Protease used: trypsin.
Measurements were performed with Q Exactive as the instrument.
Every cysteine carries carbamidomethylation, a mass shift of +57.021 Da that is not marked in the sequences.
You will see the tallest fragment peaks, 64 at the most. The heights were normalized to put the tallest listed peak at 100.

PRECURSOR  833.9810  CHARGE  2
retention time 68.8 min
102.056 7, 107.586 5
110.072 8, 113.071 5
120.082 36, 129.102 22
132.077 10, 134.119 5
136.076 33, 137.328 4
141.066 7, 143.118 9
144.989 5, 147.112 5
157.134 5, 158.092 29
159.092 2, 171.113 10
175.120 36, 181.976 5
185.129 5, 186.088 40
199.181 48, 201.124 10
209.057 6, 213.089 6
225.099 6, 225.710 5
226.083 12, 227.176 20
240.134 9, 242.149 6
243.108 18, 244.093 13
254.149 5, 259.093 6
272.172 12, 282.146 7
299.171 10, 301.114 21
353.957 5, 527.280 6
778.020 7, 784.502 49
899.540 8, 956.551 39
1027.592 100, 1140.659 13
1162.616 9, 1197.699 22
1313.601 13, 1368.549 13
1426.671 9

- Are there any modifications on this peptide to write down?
  Negative.

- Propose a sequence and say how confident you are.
  LLDQGIAGDNVGLLLR
ID confidence: 99%

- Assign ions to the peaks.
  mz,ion
143.118,int(GI-CO)
157.134,int(IA-CO)
158.092,y1-NH3
171.113,int(GI)
175.120,y1
185.129,int(IA)
186.088,int(QG)
199.181,a2
227.176,b2
242.149,int(GIA)
244.093,int(DQ)
299.171,int(QGI)
301.114,int(DQG)
527.280,b5
784.502,y7
899.540,y8
956.551,y9
1027.592,y10
1140.659,y11
1197.699,y12

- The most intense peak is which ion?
  That peak, m/z 1027.592, is y10: the last 10 residues (AGDNVGLLLR), charge 1+.

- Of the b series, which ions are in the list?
  b2 and b5.

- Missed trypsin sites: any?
  None present.

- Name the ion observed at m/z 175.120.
  The ion y1 gives the peak at m/z 175.120; it corresponds to the last residue (R), charge 1+.